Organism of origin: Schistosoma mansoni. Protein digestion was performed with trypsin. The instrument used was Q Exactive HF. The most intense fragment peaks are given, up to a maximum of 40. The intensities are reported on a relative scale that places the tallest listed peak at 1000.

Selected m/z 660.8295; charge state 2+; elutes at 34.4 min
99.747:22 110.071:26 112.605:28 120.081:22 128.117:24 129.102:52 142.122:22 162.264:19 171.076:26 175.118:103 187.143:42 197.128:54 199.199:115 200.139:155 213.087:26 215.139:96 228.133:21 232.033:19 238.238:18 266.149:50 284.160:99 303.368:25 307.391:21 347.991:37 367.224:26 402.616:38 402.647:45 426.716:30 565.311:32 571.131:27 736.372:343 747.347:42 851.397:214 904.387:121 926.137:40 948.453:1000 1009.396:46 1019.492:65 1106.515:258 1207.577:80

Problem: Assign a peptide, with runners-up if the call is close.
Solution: LTSAPDGNGGLYR
Confidence: 99%
Other candidates: none

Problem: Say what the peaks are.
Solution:
ion	m/z
y1	175.12
a2	187.14
b2-18	197.13
int(PD)	213.09
b2	215.14
int(GGL)	228.13
b3-18	284.16
y5	565.31
y7	736.37
y8	851.40
y9	948.45
y10	1019.49
y11	1106.52
y12	1207.58

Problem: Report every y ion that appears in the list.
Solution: y1, y5, y7, y8, y9, y10, y11 and y12.